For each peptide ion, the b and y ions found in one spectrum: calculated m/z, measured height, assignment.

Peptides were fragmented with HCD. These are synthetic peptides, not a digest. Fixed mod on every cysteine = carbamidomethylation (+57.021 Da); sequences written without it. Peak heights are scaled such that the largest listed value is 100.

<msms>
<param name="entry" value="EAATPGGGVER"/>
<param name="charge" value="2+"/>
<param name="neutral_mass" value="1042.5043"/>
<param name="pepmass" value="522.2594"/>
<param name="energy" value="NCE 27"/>
<mzs>175.119 201.087 272.124 336.177 373.172 386.701 517.273 574.294 671.347 772.395 843.432</mzs>
<intensities>3 6 10 27 12 8 5 5 100 8 9</intensities>
<annotation>"y_1" "b_2" "b_3" "y_7²⁺" "b_4" "y_8²⁺" "y_5" "y_6" "y_7" "y_8" "y_9"</annotation>
</msms>

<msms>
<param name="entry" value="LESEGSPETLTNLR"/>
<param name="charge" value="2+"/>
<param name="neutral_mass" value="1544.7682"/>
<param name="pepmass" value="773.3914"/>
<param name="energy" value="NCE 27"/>
<mzs>175.119 243.134 288.203 330.166 402.246 459.209 472.264 503.294 515.780 516.230 544.291 603.262 608.812 616.378 652.328 700.315 716.849 717.425 829.357 846.468 930.405 943.521 1030.553 1043.489 1087.574 1144.537 1216.617 1258.580 1303.649 1371.664 1432.691</mzs>
<intensities>4 36 3 12 6 5 19 17 3 2 1 9 1 8 13 1 1 11 1 4 1 100 13 1 29 1 7 1 20 1 1</intensities>
<annotation>"y_1" "b_2" "y_2" "b_3" "y_3" "b_4" "y_8²⁺" "y_4" "y_9²⁺" "b_5" "y_10²⁺" "b_6" "y_11²⁺" "y_5" "y_12²⁺" "b_7" "y_13²⁺" "y_6" "b_8" "y_7" "b_9" "y_8" "y_9" "b_10" "y_10" "b_11" "y_11" "b_12" "y_12" "b_13" "y_13"</annotation>
</msms>

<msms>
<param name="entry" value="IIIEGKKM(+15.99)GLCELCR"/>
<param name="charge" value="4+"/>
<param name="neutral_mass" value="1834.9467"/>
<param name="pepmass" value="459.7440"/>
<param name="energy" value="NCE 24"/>
<mzs>175.119 224.620 227.175 335.150 340.259 369.157 448.234 456.558 469.302 493.789 499.572 537.267 554.619 574.961 577.276 591.775 655.823 684.333 694.867 737.307 748.855 805.397 907.412 1054.448 1182.543</mzs>
<intensities>2 1 16 9 1 2 7 7 1 1 5 100 1 51 7 2 1 16 2 5 18 2 1 1 1</intensities>
<annotation>"y_1" "y_3²⁺" "b_2" "y_2" "b_3" "y_5²⁺" "y_3" "y_11³⁺" "b_4" "b_9²⁺" "y_12³⁺" "y_13³⁺" "b_14³⁺" "y_14³⁺" "y_4" "y_9²⁺" "y_10²⁺" "y_11²⁺" "b_12²⁺" "y_5" "y_12²⁺" "y_13²⁺" "y_7" "y_8" "y_9"</annotation>
</msms>

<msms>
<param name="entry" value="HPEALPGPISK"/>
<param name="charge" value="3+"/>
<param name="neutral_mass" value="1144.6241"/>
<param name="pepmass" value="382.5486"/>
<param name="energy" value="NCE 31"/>
<mzs>147.113 222.644 234.145 235.119 251.155 299.682 347.229 364.162 435.199 444.282 501.303 548.283 598.356 702.357</mzs>
<intensities>9 9 43 50 2 37 6 22 100 31 47 30 61 2</intensities>
<annotation>"y_1" "y_4²⁺" "y_2" "b_2" "y_5²⁺" "y_6²⁺" "y_3" "b_3" "b_4" "y_4" "y_5" "b_5" "y_6" "b_7"</annotation>
</msms>

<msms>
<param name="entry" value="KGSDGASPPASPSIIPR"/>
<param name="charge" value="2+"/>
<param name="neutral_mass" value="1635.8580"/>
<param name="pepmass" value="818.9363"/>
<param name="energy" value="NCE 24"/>
<mzs>175.119 272.172 385.256 388.183 516.241 517.803 603.273 700.326 754.889 769.457 797.379 868.416 937.547 955.448 1034.599 1121.631 1249.690 1364.717 1365.701</mzs>
<intensities>12 15 7 39 24 15 63 10 13 10 33 8 20 9 100 27 34 9 16</intensities>
<annotation>"y_1" "y_2" "y_3" "b_4" "b_6" "y_10²⁺" "b_7" "b_8" "y_16²⁺" "y_7" "b_9" "b_10" "y_9" "b_11" "y_10" "y_11" "y_13" "y_14" "b_15"</annotation>
</msms>

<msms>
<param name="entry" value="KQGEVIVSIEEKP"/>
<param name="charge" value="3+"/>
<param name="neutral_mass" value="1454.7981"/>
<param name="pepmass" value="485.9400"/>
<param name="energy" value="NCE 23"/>
<mzs>116.071 187.108 244.166 308.171 328.192 351.687 373.208 377.727 401.221 421.243 443.225 457.763 502.251 542.293 606.827 615.335 655.377 670.875 702.367 754.446 801.435 841.478 954.562 1212.647</mzs>
<intensities>32 4 4 11 9 14 9 11 22 11 5 4 39 58 2 21 100 6 72 28 32 10 2 5</intensities>
<annotation>"y_1" "y_3²⁺" "y_2" "y_5²⁺" "b_6²⁺" "y_6²⁺" "y_3" "b_7²⁺" "y_7²⁺" "b_8²⁺" "b_4" "y_8²⁺" "y_4" "b_5" "b_11²⁺" "y_5" "b_6" "b_12²⁺" "y_6" "b_7" "y_7" "b_8" "b_9" "b_11"</annotation>
</msms>

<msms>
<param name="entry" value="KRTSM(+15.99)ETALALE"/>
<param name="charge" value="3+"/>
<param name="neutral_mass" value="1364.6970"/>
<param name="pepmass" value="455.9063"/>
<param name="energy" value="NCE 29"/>
<mzs>148.060 261.145 375.184 425.708 461.227 517.769 553.287 609.829 620.318 749.361 850.409 921.446 1034.530 1105.567</mzs>
<intensities>100 20 2 2 34 42 45 5 2 3 3 9 3 9</intensities>
<annotation>"y_1" "y_2" "b_6²⁺" "b_7²⁺" "b_8²⁺" "b_9²⁺" "b_10²⁺" "b_11²⁺" "b_5" "b_6" "b_7" "b_8" "b_9" "b_10"</annotation>
</msms>

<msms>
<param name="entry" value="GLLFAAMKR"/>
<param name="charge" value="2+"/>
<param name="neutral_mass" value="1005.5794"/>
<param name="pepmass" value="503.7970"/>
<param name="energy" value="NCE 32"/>
<mzs>171.113 175.119 253.149 284.197 288.668 303.214 362.202 418.744 431.265 434.254 475.286 502.302 505.292 576.329 723.397 836.481</mzs>
<intensities>25 18 2 28 6 4 28 31 3 10 3 1 35 77 100 32</intensities>
<annotation>"b_2" "y_1" "y_4²⁺" "b_3" "y_5²⁺" "y_2" "y_6²⁺" "y_7²⁺" "b_4" "y_3" "y_8²⁺" "b_5" "y_4" "y_5" "y_6" "y_7"</annotation>
</msms>

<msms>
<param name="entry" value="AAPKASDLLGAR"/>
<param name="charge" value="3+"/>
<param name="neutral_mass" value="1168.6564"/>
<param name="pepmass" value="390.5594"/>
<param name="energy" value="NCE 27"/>
<mzs>143.081 175.119 208.634 240.134 246.156 265.176 303.178 321.166 366.206 368.229 416.262 439.266 465.772 514.298 526.298 529.346 549.817 641.325 644.373 731.405 754.409 802.442 930.537</mzs>
<intensities>14 14 6 1 4 1 100 1 1 1 47 2 11 30 1 7 2 29 2 8 16 28 4</intensities>
<annotation>"b_2" "y_1" "y_4²⁺" "b_3" "y_2" "y_5²⁺" "y_3" "b_7²⁺" "y_7²⁺" "b_4" "y_4" "b_5" "y_9²⁺" "y_10²⁺" "b_6" "y_5" "y_11²⁺" "b_7" "y_6" "y_7" "b_8" "y_8" "y_9"</annotation>
</msms>

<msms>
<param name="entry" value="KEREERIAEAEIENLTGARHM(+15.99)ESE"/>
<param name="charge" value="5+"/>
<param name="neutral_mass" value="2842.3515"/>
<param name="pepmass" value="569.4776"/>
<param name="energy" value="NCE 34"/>
<mzs>148.060 235.092 381.204 404.883 414.246 414.720 447.897 466.698 471.262 506.780 511.170 517.222 543.289 571.302 573.764 606.820 630.786 648.229 671.341 695.307 727.884 751.849 778.403 792.405 804.331 849.426 875.368 932.389 1033.437</mzs>
<intensities>7 4 2 3 1 1 5 4 1 1 1 13 2 17 6 25 14 1 100 11 16 3 1 8 1 5 1 3 3</intensities>
<annotation>"y_1" "y_2" "b_9³⁺" "b_10³⁺" "b_3" "b_6²⁺" "b_11³⁺" "y_8²⁺" "b_7²⁺" "b_8²⁺" "y_4" "y_9²⁺" "b_4" "b_9²⁺" "y_10²⁺" "b_10²⁺" "y_11²⁺" "y_5" "b_11²⁺" "y_12²⁺" "b_12²⁺" "y_13²⁺" "b_20³⁺" "b_13²⁺" "y_6" "b_14²⁺" "y_7" "y_8" "y_9"</annotation>
</msms>

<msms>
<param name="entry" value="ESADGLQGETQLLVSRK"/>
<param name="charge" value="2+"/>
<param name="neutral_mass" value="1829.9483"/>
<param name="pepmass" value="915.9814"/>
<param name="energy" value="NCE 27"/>
<mzs>303.214 390.246 403.146 460.167 489.314 573.251 602.398 629.859 686.401 701.310 714.912 772.426 807.944 842.929 843.541 851.460 887.374 944.589 1073.631 1116.480 1130.653 1229.564 1258.711 1428.817 1441.717</mzs>
<intensities>2 36 2 3 25 10 18 12 3 10 100 28 18 4 3 20 4 21 7 2 65 6 34 3 3</intensities>
<annotation>"y_2" "y_3" "b_4" "b_5" "y_4" "b_6" "y_5" "y_11²⁺" "y_12²⁺" "b_7" "y_13²⁺" "y_14²⁺" "y_15²⁺" "b_16²⁺" "y_7" "y_16²⁺" "b_9" "y_8" "y_9" "b_11" "y_10" "b_12" "y_11" "y_13" "b_14"</annotation>
</msms>

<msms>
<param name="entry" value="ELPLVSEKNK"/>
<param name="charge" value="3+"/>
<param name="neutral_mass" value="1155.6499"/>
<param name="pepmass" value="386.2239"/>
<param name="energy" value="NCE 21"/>
<mzs>147.113 195.129 243.134 261.156 303.166 352.701 389.251 409.243 453.271 457.769 514.311 518.293 605.325 704.394 768.414 817.478</mzs>
<intensities>1 1 4 1 7 6 1 8 1 100 1 1 6 9 1 2</intensities>
<annotation>"y_1" "y_3²⁺" "b_2" "y_2" "y_5²⁺" "y_6²⁺" "y_3" "y_7²⁺" "b_4" "y_8²⁺" "y_9²⁺" "y_4" "y_5" "y_6" "b_7" "y_7"</annotation>
</msms>

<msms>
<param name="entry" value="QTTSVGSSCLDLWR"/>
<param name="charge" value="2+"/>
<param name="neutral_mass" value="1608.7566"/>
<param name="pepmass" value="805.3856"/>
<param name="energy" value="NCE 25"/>
<mzs>175.119 230.114 331.161 361.198 418.193 474.282 517.262 518.748 547.258 574.283 589.309 596.793 640.309 661.315 690.832 702.393 741.356 748.347 862.424 908.378 949.456 1021.462 1036.488 1093.510 1136.489 1192.578 1249.573 1279.610 1380.658 1435.652 1481.705</mzs>
<intensities>8 18 4 10 6 10 6 1 1 2 9 5 3 1 4 5 1 1 10 1 16 1 16 100 1 14 1 14 16 1 1</intensities>
<annotation>"y_1" "b_2" "b_3" "y_2" "b_4" "y_3" "b_5" "y_8²⁺" "y_9²⁺" "b_6" "y_4" "y_10²⁺" "y_11²⁺" "b_7" "y_12²⁺" "y_5" "y_13²⁺" "b_8" "y_6" "b_9" "y_7" "b_10" "y_8" "y_9" "b_11" "y_10" "b_12" "y_11" "y_12" "b_13" "y_13"</annotation>
</msms>